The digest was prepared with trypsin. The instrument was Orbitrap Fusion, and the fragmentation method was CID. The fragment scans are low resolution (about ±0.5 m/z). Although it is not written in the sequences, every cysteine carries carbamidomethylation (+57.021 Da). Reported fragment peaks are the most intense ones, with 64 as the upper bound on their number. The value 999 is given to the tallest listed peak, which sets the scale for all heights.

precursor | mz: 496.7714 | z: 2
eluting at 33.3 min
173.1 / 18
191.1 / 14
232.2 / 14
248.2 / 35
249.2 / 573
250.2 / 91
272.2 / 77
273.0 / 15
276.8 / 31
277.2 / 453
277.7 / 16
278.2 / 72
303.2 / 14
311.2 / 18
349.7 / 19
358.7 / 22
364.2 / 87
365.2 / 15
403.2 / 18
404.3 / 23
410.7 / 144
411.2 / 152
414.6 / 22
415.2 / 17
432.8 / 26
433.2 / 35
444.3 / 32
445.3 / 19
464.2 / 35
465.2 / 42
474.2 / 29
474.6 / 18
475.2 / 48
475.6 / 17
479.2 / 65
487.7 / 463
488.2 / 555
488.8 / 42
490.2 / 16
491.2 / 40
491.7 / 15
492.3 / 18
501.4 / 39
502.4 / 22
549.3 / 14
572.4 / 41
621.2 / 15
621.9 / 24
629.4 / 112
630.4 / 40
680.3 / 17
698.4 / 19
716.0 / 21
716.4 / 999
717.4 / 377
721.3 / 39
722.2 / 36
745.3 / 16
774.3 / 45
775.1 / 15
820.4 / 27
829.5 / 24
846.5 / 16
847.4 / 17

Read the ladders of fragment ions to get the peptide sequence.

The precursor ion at m/z 496.7714 carries charge 2+, so its neutral mass is 991.528 Da.

Start at 19.018 (water plus a proton) and follow the y series from the C-terminus:
y2 248.2: +229.2 = a gap, perhaps D + N, or K/Q + T
y4 444.3: +196.1 = a gap, perhaps P + V
y5 501.4: +57.1 = G
y6 572.4: +71.0 = A
y7 629.4: +57.0 = G
y8 716.4: +87.0 = S
y9 829.5: +113.1 = L/I
The gap from the last y ion to the whole peptide (MH+) is 163.0, which corresponds to Y

b series, reading in from the N-terminus, initial value a proton (1.007):
b2 277.2: +276.2 = a gap, perhaps E + F, or E + M(+15.99), or L/I + Y
b3 364.2: +87.0 = S

Result: YLSGAG{196.1}{229.2}, incomplete where a mass is shown. Leu and Ile weigh the same, so both are written L.

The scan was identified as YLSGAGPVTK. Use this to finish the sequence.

- PV: calculated 196.121, observed 196.1
- TK: calculated 229.143, observed 229.2
Peptide mass: 991.534 Da (calculated).

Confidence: secure, 99%
Peaks accounted for:
| m/z | ion |
|---|---|
| 248.2 | y2 |
| 444.3 | y4 |
| 501.4 | y5 |
| 572.4 | y6 |
| 629.4 | y7 |
| 716.4 | y8 |
| 358.7 | y8^2+ |
| 829.5 | y9 |
| 277.2 | b2 |
| 364.2 | b3 |
| 474.2 | b5-H2O |
| 249.2 | a2 |
| 464.2 | a5 |
| 487.7 | p-H2O^2+ |
| 365.2 | b3 iso1 |
| 630.4 | y7 iso1 |
| 717.4 | y8 iso1 |